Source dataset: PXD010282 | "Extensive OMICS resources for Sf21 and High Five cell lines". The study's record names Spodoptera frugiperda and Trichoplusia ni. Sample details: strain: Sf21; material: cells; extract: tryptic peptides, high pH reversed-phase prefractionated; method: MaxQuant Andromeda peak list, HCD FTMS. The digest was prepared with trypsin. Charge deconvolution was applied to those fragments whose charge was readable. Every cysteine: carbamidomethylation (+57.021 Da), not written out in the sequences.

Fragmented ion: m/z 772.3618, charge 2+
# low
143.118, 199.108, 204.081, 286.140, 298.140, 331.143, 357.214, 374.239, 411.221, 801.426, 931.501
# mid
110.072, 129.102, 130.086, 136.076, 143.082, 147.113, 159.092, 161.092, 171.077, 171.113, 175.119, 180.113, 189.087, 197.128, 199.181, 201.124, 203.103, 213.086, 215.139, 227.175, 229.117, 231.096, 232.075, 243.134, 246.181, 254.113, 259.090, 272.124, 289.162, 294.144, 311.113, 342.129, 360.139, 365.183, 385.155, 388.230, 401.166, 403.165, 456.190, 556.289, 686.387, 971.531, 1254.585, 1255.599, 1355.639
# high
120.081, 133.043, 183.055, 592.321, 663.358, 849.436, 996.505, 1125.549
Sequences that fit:
1. TSTEEFWAGFVNR (prob. 99%)
Modified residues: none
Chemical formula: C70H98N18O22
Calculated monoisotopic mass: 1542.7103 Da
Mass error: -0.8 ppm
Explained intensity: 48%
Backbone bonds with an ion: 10 of 12
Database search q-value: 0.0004
Protein match: Ribosomal protein S6 kinase (LOC118276245, A0A2H1VUA5)
Position in protein: 424-436
Observed mass: 1542.709 Da
Peak assignments:
ion	m/z
imm F	120.081
imm W	159.092
a2+	161.092
b2-H2O+	171.077
y1+	175.119
b2+	189.087
internal-TE-CO	203.103
internal-TE-H2O	213.086
internal-TE	231.096
internal-EE	259.090
b3-H2O+	272.124
y2+	289.162
internal-TEE-H2O	342.129
internal-TEE	360.139
y3+	388.230
b4-H2O+	401.166
y5+	592.321
y6+	663.358
y7+	849.436
y8+	996.505
y9+	1125.549
y10+	1254.585
y10+ iso1	1255.599
y11+	1355.639